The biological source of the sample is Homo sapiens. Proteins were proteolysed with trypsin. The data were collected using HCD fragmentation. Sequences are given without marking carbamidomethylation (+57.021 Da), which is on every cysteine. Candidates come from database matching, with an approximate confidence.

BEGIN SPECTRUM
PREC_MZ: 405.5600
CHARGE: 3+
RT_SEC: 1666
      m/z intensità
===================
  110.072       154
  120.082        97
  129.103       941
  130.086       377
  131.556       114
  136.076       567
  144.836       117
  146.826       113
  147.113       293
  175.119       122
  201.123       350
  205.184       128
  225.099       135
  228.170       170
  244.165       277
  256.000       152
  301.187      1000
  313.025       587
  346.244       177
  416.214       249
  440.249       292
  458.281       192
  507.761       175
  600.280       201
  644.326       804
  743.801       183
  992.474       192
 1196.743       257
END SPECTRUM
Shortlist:
* KVTQ(+0.98)LDLDGPK | fairly high
Modifications: deamidation on Q4; Molecular formula: C53H91N13O19; Calculated mass: 1213.6554 Da; Error: +2.3 ppm; Backbone bonds with an ion: 6 of 10; Protein: 28 kDa heat- and acid-stable phosphoprotein (PDAP1, Q13442); Protein positions: 95-105; Observed mass: 1213.658 Da; Residues whose order the peaks leave open: K1-V2, T3-L5, D6-L7
Peak labels:
| m/z | ion |
|---|---|
| 301.187 | y3 |
| 129.103 | y1-H2O |
| 644.326 | y6 |
| 130.086 | y1-NH3 |
| 201.123 | int. VT |
| 147.113 | y1 |
| 440.249 | b4-H2O |
| 244.165 | y2 |
| 416.214 | y4 |
| 228.170 | b2 |